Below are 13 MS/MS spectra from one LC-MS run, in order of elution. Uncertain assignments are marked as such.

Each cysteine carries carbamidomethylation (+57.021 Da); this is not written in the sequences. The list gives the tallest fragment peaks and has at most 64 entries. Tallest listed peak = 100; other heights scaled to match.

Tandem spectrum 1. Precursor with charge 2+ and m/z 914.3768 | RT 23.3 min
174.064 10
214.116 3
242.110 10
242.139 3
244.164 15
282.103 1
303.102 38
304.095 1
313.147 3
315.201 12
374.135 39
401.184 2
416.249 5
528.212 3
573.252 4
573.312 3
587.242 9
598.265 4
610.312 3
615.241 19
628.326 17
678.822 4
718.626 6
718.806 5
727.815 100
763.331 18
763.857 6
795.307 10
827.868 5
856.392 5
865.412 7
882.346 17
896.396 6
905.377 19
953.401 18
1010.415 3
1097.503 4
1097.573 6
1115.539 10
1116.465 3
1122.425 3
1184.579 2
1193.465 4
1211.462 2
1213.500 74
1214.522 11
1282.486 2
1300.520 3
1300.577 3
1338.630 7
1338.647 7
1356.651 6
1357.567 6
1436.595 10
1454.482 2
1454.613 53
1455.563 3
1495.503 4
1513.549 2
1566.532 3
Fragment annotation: 244.164 -> y2, 303.102 -> b2, 313.147 -> int. APGS, 315.201 -> y3, 374.135 -> b3, 416.249 -> y4, 528.212 -> b5, 598.265 -> y11-H2O²⁺, 610.312 -> y6-H2O, 615.241 -> b6, 628.326 -> y6, 678.822 -> y14-H3PO4²⁺, 718.806 -> y14-H2O²⁺, 727.815 -> y14²⁺, 763.331 -> y15²⁺, 827.868 -> y16²⁺, 882.346 -> y8, 905.377 -> prec-H2O²⁺, 953.401 -> y9, 1115.539 -> y11-H3PO4, 1116.465 -> y10, 1213.500 -> y11, 1356.651 -> y14-H3PO4, 1357.567 -> y13, 1436.595 -> y14-H2O, 1454.613 -> y14, 1513.549 -> b14
Rank 1: [Acetyl]-MEAPGSPYASS[Phospho]PDTAPK (highly likely, 85%) or [Acetyl]-MEAPGSPYAS[Phospho]SPDTAPK (less likely, 15%)
The site of the modification is ambiguous.
Molecular formula: C75H115N18O31PS
Calculated monoisotopic mass: 1826.7434 Da
Matched intensity: 77%
Stretches of unproven order: S10-S11, P12-D13, P16-K17

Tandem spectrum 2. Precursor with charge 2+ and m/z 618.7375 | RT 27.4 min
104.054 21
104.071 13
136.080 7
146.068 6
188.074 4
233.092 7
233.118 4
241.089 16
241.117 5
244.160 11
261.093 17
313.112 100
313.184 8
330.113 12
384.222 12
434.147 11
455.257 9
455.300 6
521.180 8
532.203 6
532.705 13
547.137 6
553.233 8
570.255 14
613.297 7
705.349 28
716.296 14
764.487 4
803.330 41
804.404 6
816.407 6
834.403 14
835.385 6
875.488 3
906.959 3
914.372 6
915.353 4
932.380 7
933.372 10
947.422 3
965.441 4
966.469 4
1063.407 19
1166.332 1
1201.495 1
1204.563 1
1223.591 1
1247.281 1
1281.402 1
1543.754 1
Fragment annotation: 104.054 -> imm M, 244.160 -> y2, 313.184 -> y3-H3PO4, 384.222 -> y4-H3PO4, 434.147 -> b3, 455.257 -> y5-H3PO4, 521.180 -> b4, 532.203 -> y9²⁺, 553.233 -> y5, 705.349 -> y7-H3PO4, 716.296 -> y6, 803.330 -> y7, 834.403 -> y8-H3PO4, 914.372 -> y8-H2O, 915.353 -> y8-NH3, 932.380 -> y8, 965.441 -> y9-H3PO4, 1063.407 -> y9
Rank 1: [Acetyl]-MMESYAAS[Phospho]PK (almost certain, 99%)
Molecular formula: C49H78N11O20PS2
Calculated monoisotopic mass: 1235.4604 Da
Matched intensity: 45%
Stretches of unproven order: A6-S8, P9-K10

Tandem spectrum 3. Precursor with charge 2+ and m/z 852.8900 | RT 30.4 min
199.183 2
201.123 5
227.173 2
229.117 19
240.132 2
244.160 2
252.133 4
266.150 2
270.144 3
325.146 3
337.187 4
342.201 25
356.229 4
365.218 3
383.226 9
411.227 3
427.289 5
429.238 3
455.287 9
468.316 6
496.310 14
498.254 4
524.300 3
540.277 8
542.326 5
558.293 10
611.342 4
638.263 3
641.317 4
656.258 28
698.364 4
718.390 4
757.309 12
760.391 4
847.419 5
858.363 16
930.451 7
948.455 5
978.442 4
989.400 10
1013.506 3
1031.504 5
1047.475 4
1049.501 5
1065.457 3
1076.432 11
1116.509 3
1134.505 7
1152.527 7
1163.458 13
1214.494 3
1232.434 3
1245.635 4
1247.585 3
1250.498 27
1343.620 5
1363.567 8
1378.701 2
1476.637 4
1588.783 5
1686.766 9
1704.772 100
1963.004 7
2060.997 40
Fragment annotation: 201.123 -> a2, 227.173 -> int. LL, 229.117 -> b2, 342.201 -> b3, 427.289 -> a4, 455.287 -> b4, 524.300 -> b5-H2O, 542.326 -> b5, 558.293 -> y6-H3PO4, 611.342 -> b6-H2O, 638.263 -> y6-H2O, 656.258 -> y6, 698.364 -> b7-H2O, 757.309 -> y7, 760.391 -> y8-H3PO4, 847.419 -> b8, 858.363 -> y8, 930.451 -> b9-H2O, 948.455 -> b9, 978.442 -> y10-H3PO4, 989.400 -> y9, 1031.504 -> b10-H2O, 1049.501 -> b10, 1076.432 -> y10, 1152.527 -> y12-H3PO4, 1163.458 -> y11, 1250.498 -> y12, 1363.567 -> y13, 1378.701 -> y14-H3PO4, 1476.637 -> y14, 1704.772 -> prec
Rank 1: VELLSSSMTTPTSS[Phospho]GK (about even, 50%) or VELLSSSMTTPTS[Phospho]SGK (less likely, 35%) or VELLSSSMTTPT[Phospho]SSGK (less likely, 15%)
The site of the modification is ambiguous.

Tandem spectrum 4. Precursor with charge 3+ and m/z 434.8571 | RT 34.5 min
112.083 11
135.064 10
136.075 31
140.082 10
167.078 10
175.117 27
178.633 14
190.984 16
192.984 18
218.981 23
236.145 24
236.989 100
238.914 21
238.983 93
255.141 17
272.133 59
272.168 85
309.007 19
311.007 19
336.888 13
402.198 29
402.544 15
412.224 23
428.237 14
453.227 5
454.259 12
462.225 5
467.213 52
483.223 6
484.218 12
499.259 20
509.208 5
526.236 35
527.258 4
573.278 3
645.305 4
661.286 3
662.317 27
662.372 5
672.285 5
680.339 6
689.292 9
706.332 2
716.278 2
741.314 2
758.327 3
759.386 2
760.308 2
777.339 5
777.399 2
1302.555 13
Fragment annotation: 136.075 -> imm Y, 175.117 -> y1, 255.141 -> y2-NH3, 272.133 -> b4²⁺, 272.168 -> y2, 402.198 -> prec-H3PO4³⁺, 412.224 -> y4-H3PO4, 428.237 -> b3, 467.213 -> b8-H3PO4²⁺, 499.259 -> y5-H3PO4, 526.236 -> b4-NH3, 662.317 -> y6-H3PO4, 689.292 -> b5-NH3, 706.332 -> b5, 760.308 -> y6, 777.339 -> y7-H3PO4, 1302.555 -> prec
Rank 1: RRDDYSAS[Phospho]PR (almost certain, 99%)
Molecular formula: C49H80N19O21P
Calculated monoisotopic mass: 1301.5514 Da
Matched intensity: 47%
Stretches of unproven order: R1-D3, S6-S8

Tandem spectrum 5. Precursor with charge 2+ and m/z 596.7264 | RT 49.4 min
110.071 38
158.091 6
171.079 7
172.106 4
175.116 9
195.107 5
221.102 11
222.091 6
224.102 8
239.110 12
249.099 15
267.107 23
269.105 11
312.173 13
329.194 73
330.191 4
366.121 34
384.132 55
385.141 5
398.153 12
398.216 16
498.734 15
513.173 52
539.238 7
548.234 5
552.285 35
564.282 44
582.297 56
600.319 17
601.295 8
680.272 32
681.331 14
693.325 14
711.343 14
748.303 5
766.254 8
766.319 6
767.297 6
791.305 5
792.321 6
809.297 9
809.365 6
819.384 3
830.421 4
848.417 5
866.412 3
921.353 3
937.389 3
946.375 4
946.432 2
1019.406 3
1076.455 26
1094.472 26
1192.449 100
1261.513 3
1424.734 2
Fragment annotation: 110.071 -> imm H, 158.091 -> y1-NH3, 175.116 -> y1, 249.099 -> int. HE-H2O, 267.107 -> int. HE, 269.105 -> int. MH, 329.194 -> y3, 366.121 -> b3-H2O, 384.132 -> b3, 398.216 -> y4-H3PO4, 513.173 -> b4, 582.297 -> y6-H3PO4, 680.272 -> y6, 711.343 -> y7-H3PO4, 791.305 -> y7-H2O, 946.375 -> y8
Rank 1: DMHEPSS[Phospho]PGR (highly likely, 95%)
Molecular formula: C44H70N15O20PS
Calculated monoisotopic mass: 1191.4380 Da
Matched intensity: 48%
Stretches of unproven order: D1-M2, P5-S7, P8-G9

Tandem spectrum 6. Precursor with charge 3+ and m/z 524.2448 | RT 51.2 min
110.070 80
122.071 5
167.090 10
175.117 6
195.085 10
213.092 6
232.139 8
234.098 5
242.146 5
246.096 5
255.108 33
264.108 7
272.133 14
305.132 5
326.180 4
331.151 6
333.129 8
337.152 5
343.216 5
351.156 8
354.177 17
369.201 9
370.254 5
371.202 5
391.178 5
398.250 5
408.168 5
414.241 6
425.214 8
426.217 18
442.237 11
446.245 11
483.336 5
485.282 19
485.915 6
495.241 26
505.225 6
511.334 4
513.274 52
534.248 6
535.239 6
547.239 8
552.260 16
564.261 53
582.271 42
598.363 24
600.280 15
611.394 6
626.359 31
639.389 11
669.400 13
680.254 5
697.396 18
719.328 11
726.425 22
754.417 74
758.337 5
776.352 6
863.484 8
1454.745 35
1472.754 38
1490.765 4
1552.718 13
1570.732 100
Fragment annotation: 110.070 -> imm H, 167.090 -> int. GH-CO, 175.117 -> y1, 195.085 -> int. GH, 232.139 -> y2, 255.108 -> b2-NH3, 272.133 -> b2, 354.177 -> b3-NH3, 369.201 -> y3, 371.202 -> b3, 398.250 -> int. RVAA, 414.241 -> a4, 425.214 -> b4-NH3, 426.217 -> y4, 442.237 -> b4, 446.245 -> b9²⁺, 485.282 -> a5, 495.241 -> y5-H3PO4, 513.274 -> b5, 582.271 -> y6-H3PO4, 598.363 -> a6, 626.359 -> b6, 669.400 -> a7, 680.254 -> y6, 697.396 -> b7, 719.328 -> y7-H3PO4, 726.425 -> a8, 754.417 -> b8, 776.352 -> y8-H3PO4
Rank 1: DRVAALAGHSS[Phospho]GHGR (highly likely, 95%)
Molecular formula: C60H100N25O23P
Calculated monoisotopic mass: 1569.7162 Da
Matched intensity: 58%
Stretches of unproven order: D1-R2, S10-S11

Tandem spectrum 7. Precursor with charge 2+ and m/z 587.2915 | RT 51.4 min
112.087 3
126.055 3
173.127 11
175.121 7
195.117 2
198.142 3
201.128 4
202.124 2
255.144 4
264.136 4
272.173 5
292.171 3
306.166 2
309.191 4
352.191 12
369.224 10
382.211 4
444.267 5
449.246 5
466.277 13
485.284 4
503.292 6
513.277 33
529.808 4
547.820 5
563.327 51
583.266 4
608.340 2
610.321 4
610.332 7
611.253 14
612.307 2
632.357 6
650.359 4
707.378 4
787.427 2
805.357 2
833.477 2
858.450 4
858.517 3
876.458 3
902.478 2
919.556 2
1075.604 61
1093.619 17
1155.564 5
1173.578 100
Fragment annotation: 112.087 -> imm R-NH3, 173.127 -> a2, 175.121 -> y1, 255.144 -> y2-NH3, 272.173 -> y2, 352.191 -> y3-NH3, 369.224 -> y3, 449.246 -> y4-NH3, 466.277 -> y4, 513.277 -> b5-H3PO4, 563.327 -> y5, 610.332 -> b6-H3PO4, 611.253 -> b5, 632.357 -> y6-H3PO4, 707.378 -> b7-H3PO4, 805.357 -> b7, 1173.578 -> prec
Rank 1: SISRS[Phospho]PPPPR (about even, 50%) or SIS[Phospho]RSPPPPR (less likely, 30%) or S[Phospho]ISRSPPPPR (less likely, 15%)
The site of the modification is ambiguous.

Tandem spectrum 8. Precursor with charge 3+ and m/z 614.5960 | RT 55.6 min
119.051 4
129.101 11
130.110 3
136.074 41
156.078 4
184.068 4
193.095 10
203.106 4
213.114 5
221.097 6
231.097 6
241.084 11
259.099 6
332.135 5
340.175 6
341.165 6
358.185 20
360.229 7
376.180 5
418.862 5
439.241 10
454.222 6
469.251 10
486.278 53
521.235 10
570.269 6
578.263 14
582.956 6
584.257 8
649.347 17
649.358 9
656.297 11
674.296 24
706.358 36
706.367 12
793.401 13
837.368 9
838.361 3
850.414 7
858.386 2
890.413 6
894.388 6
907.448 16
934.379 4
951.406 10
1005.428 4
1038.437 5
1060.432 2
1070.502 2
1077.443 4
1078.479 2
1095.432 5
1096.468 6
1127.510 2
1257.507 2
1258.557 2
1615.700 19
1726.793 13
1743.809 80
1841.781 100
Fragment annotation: 129.101 -> y1-H2O, 136.074 -> imm Y, 360.229 -> y3, 454.222 -> y10-H3PO4²⁺, 486.278 -> y5-H3PO4, 584.257 -> y5, 649.347 -> y6-H3PO4, 656.297 -> b6-H2O, 674.296 -> b6, 706.367 -> y7-H3PO4, 793.401 -> y8-H3PO4, 837.368 -> b7, 850.414 -> y9-H3PO4, 894.388 -> b8, 907.448 -> y10-H3PO4, 934.379 -> b9-NH3, 951.406 -> b9, 1005.428 -> y10, 1038.437 -> b10, 1070.502 -> y11-H3PO4, 1077.443 -> b11-H2O, 1127.510 -> y12-H3PO4, 1615.700 -> y16-H3PO4, 1841.781 -> prec
Rank 1: KTEEEGYGGSGYGS[Phospho]GRK (almost certain, 99%)
Molecular formula: C73H113N22O32P
Calculated monoisotopic mass: 1840.7629 Da
Matched intensity: 54%
Stretches of unproven order: K1-G6, G11-Y12, G13-S14, G15-K17

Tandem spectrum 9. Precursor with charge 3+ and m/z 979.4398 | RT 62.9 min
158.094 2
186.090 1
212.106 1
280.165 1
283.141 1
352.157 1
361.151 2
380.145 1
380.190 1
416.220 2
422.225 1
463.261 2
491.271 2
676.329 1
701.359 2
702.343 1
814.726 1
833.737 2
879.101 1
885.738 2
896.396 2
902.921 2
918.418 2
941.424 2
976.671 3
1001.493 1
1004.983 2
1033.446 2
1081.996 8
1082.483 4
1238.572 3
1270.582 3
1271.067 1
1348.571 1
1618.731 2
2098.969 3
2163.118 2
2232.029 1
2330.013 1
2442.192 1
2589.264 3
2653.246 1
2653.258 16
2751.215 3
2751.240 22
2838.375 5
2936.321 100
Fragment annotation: 158.094 -> a2, 186.090 -> b2, 283.141 -> b3, 676.329 -> b8-H3PO4, 902.921 -> y18²⁺, 941.424 -> y29³⁺, 1081.996 -> y22²⁺, 1238.572 -> y25-CH4SO²⁺, 1270.582 -> y25²⁺, 1348.571 -> y14, 1618.731 -> y16, 2232.029 -> y23-H3PO4, 2330.013 -> y23, 2442.192 -> y25-H3PO4, 2653.246 -> y28-H3PO4, 2751.215 -> y28, 2936.321 -> prec
Rank 1: NAPGGPLS[Phospho]PGGFSVNRPGTGGM[Oxidation]M[Oxidation]PGMPGAR (less likely, 30%) or NAPGGPLS[Phospho]PGGFSVNRPGTGGMM[Oxidation]PGM[Oxidation]PGAR (less likely, 25%) or NAPGGPLS[Phospho]PGGFSVNRPGTGGM[Oxidation]MPGM[Oxidation]PGAR (less likely, 25%) or none of these (less likely, 20%)
The site of the modification is ambiguous.

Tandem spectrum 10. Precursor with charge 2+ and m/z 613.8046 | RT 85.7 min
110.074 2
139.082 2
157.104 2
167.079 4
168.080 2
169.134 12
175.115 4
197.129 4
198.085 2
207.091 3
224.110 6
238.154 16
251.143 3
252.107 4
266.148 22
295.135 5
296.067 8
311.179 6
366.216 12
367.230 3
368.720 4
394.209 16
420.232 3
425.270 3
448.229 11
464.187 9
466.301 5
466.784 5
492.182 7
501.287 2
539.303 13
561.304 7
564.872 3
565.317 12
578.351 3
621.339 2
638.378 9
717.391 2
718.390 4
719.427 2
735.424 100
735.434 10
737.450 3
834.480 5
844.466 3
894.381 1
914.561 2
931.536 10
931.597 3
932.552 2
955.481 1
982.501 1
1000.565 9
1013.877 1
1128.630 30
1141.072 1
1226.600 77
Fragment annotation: 110.074 -> imm H, 169.134 -> int. PV-CO, 175.115 -> y1, 197.129 -> int. PV, 198.085 -> b3-H3PO4, 252.107 -> int. NH, 295.135 -> b4-H3PO4, 296.067 -> b3, 311.179 -> y5-NH3²⁺, 394.209 -> b5-H3PO4, 425.270 -> y3, 448.229 -> int. PVNH, 464.187 -> a5, 492.182 -> b5, 539.303 -> y4, 621.339 -> y5-NH3, 638.378 -> y5, 718.390 -> y6-NH3, 735.424 -> y6, 834.480 -> y7, 931.536 -> y8, 1000.565 -> y9-H3PO4, 1226.600 -> prec
Rank 1: AGS[Phospho]PVPVNHLR (almost certain, 99%)
Molecular formula: C50H84N17O17P
Calculated monoisotopic mass: 1225.5969 Da
Matched intensity: 64%
Stretches of unproven order: A1-S3, H9-L10

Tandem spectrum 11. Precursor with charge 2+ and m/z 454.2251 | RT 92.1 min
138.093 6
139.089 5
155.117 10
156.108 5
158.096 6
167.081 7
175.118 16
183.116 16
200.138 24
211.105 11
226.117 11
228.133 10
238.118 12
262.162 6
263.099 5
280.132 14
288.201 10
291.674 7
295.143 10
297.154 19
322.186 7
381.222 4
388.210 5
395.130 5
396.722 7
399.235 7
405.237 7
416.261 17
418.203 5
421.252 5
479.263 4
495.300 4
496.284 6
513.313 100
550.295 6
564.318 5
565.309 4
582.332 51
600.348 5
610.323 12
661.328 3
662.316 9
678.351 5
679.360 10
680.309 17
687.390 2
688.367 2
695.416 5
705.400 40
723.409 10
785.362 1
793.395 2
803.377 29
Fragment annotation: 175.118 -> y1, 200.138 -> a2, 211.105 -> b2-NH3, 226.117 -> int. PQ, 228.133 -> b2, 288.201 -> y2, 291.674 -> y5-H3PO4²⁺, 297.154 -> b3-H3PO4, 395.130 -> b3, 399.235 -> y3-NH3, 405.237 -> prec-H3PO4²⁺, 416.261 -> y3, 495.300 -> y4-H2O, 496.284 -> y4-NH3, 513.313 -> y4, 582.332 -> y5-H3PO4, 680.309 -> y5, 695.416 -> y6-H3PO4, 793.395 -> y6
Rank 1: NLS[Phospho]PQIR (almost certain, 98%)
Molecular formula: C35H63N12O14P
Calculated monoisotopic mass: 906.4324 Da
Matched intensity: 54%
Stretches of unproven order: none

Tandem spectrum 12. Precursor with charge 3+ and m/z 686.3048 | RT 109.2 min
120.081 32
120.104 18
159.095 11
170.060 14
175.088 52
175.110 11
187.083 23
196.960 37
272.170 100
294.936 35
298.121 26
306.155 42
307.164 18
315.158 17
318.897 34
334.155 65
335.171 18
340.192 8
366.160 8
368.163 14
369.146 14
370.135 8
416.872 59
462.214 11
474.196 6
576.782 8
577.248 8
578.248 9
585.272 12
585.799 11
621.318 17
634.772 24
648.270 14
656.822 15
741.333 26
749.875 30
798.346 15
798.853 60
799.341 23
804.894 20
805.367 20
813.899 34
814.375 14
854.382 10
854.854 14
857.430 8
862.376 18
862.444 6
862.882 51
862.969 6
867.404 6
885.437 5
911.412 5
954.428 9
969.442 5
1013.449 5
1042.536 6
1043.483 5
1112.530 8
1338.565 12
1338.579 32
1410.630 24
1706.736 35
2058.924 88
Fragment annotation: 120.081 -> imm F, 272.170 -> y2, 306.155 -> a2, 334.155 -> b2, 462.214 -> b3, 577.248 -> b4, 578.248 -> y4-NH3, 648.270 -> b5, 798.346 -> y16²⁺, 862.376 -> y17²⁺, 954.428 -> y8, 1338.579 -> y13, 1706.736 -> y17-NH3
Rank 1: FWQDAAAGANASQSGRS[Phospho]PR (highly likely, 85%) or none of these (less likely, 15%)
Molecular formula: C83H126N29O31P
Calculated monoisotopic mass: 2055.8912 Da
Matched intensity: 28%
Stretches of unproven order: F1-W2, A7-A11, S12-S17, P18-R19

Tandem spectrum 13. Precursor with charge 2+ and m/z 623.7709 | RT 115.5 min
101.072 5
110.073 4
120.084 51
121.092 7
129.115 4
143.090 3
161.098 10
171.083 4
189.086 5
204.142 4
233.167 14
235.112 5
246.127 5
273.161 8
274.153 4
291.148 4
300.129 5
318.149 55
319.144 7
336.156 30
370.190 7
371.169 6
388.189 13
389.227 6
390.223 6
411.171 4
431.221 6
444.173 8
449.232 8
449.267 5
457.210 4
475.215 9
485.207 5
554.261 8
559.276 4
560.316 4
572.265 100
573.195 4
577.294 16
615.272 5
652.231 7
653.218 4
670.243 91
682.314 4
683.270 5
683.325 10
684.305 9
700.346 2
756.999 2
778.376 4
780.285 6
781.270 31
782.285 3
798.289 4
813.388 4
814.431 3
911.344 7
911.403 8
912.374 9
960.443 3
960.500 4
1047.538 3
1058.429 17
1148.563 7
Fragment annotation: 101.072 -> imm Q, 189.086 -> b2, 318.149 -> b3-H2O, 336.156 -> b3, 388.189 -> y4-H3PO4, 431.221 -> b4-H2O, 449.232 -> b4, 475.215 -> y5-H3PO4, 572.265 -> y6-H3PO4, 573.195 -> y5, 577.294 -> b5, 652.231 -> y6-H2O, 653.218 -> y6-NH3, 670.243 -> y6, 780.285 -> y7-H2O, 781.270 -> y7-NH3, 798.289 -> y7, 911.403 -> y8
Rank 1: TSFLQPSDS[Phospho]GK (highly likely, 90%) or TSFLQPS[Phospho]DSGK (less likely, 10%)
The site of the modification is ambiguous.
Molecular formula: C50H80N13O22P
Calculated monoisotopic mass: 1245.5278 Da
Matched intensity: 57%
Stretches of unproven order: T1-S2, S7-K11

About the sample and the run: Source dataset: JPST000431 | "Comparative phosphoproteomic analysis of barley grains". Sample details: organism: Hordeum vulgare; material: seed embryo; extract: phosphopeptide enrichment (HAMMOC). Peptides were produced with trypsin as the protease. Measurements were performed with TripleTOF 5600 as the instrument.